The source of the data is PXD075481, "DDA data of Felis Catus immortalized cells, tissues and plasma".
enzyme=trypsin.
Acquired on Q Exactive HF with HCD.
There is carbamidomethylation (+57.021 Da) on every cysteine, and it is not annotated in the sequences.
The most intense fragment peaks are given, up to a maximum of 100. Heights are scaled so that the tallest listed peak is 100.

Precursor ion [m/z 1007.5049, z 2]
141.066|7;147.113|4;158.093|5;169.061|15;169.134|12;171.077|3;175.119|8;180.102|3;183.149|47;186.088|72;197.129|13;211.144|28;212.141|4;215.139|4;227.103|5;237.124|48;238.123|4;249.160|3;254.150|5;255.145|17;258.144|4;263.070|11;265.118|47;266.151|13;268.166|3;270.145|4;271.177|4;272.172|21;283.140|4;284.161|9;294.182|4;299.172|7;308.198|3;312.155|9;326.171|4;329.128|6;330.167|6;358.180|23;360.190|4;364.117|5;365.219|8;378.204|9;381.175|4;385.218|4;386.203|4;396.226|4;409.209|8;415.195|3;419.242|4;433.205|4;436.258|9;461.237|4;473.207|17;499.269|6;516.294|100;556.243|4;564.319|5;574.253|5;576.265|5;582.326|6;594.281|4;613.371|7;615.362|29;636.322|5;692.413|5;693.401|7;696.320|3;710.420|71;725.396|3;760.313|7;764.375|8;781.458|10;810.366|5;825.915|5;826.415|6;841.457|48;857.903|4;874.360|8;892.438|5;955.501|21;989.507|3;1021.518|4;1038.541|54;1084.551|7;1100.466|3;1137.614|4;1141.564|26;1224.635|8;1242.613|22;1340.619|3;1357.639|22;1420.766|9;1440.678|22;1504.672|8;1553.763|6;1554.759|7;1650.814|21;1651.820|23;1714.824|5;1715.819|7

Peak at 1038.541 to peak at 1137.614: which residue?
The interval measures 99.073 and matches valine (V), residue mass 99.068.

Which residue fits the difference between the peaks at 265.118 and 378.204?
Between the peaks lies a gap of 113.086, matching leucine or isoleucine (L/I), for which the residue mass is 113.084.

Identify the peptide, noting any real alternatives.
TYITDPVSVPCAPPLQQK, very high, 99%

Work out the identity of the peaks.
147.113 = y1 | 237.124 = a2 | 258.144 = y2-17 | 265.118 = b2 | 266.151 = APP internal | 284.161 = PVS internal | 308.198 = PPL internal | 312.155 = DPV internal | 329.128 = PCA internal | 330.167 = ITD internal | 360.190 = b3-18 | 378.204 = b3 | 385.218 = y3-18 | 386.203 = y3-17 | 436.258 = PPLQ internal | 461.237 = b4-18 | 564.319 = PPLQQ internal | 576.265 = b5-18 | 594.281 = b5 | 613.371 = y5 | 636.322 = PCAPPL internal | 693.401 = y6-17 | 710.420 = y6 | 781.458 = y7 | 1021.518 = y9-17 | 1038.541 = y9 | 1137.614 = y10 | 1224.635 = y11 | 1420.766 = y13

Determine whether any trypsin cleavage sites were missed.
None were missed.